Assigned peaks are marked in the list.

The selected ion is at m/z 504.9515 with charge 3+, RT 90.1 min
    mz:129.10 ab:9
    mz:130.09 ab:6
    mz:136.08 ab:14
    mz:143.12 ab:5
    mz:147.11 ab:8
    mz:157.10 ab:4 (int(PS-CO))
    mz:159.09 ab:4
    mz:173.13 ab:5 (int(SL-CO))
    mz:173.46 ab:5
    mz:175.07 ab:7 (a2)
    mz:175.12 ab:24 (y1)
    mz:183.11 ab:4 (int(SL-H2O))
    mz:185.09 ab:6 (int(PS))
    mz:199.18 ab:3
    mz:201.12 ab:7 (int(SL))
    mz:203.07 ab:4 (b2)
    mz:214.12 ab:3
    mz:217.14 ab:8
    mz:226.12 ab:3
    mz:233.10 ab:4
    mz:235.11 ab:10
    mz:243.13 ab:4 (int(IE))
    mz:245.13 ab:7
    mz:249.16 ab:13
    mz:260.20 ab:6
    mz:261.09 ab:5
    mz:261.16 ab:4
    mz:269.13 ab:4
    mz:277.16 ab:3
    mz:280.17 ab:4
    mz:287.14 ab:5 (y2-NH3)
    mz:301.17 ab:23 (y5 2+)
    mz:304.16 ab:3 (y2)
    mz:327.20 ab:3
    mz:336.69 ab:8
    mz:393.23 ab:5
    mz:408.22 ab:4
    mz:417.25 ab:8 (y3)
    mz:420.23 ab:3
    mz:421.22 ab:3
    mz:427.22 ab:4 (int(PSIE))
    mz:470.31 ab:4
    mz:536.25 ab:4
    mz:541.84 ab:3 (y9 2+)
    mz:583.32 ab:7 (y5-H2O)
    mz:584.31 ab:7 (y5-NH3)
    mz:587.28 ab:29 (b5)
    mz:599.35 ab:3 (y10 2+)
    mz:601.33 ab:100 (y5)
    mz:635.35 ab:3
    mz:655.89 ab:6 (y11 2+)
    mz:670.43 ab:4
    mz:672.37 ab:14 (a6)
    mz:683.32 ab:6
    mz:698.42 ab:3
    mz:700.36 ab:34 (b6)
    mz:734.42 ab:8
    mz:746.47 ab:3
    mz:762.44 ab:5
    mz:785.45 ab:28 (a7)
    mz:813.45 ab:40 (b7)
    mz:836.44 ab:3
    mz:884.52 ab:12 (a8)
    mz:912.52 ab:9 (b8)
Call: DSLDRLIVPSIER
Posterior probability: 0.99
Not ruled out: none in contention
Modified residues: none | Formula: C65H113N19O22 | Backbone bonds with an ion: 10 of 12 | Protein's organism: Fusobacterium nucleatum | Precursor neutral mass: 1511.833 Da | Residues whose order the peaks leave open: D1-S2, P9-S10

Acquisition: This one is from Fusobacterium nucleatum subsp. nucleatum ATCC 23726. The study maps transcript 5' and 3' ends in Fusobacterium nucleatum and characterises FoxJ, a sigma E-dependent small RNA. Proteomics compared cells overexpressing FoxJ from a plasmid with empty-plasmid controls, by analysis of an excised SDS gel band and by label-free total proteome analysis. Recorded for this sample: strain: ATCC 23726; material: cells; genome: NZ_CP028109.1. Enzyme: trypsin. Tandem mass spectra were obtained on Orbitrap Fusion by means of HCD fragmentation.